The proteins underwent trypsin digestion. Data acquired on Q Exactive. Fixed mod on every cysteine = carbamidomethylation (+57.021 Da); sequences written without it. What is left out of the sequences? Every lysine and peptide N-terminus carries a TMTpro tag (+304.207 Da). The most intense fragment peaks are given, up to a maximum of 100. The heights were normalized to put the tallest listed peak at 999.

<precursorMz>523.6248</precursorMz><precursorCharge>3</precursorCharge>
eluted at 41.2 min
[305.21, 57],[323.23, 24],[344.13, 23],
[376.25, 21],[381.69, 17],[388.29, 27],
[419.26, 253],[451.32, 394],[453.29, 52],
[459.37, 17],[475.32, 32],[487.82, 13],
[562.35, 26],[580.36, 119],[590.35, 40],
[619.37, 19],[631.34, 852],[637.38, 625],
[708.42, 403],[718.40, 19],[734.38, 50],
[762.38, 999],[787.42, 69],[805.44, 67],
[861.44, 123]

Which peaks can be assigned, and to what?
451.32 [y1 +K] | 580.36 [y2 +E] | 637.38 [y3 +G] | 708.42 [y4 +A] | 419.26 [b1 +N] | 631.34 [b3 +PD] | 762.38 [b4 +M] | 861.44 [b5 +V] | 562.35 [y2-H2O] | 619.37 [y3-H2O] | 734.38 [a4] | 344.13 [internal PDM] | 305.21 [intact tag]

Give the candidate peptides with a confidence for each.
NPDMVAGEK
Confidence: firm, 99%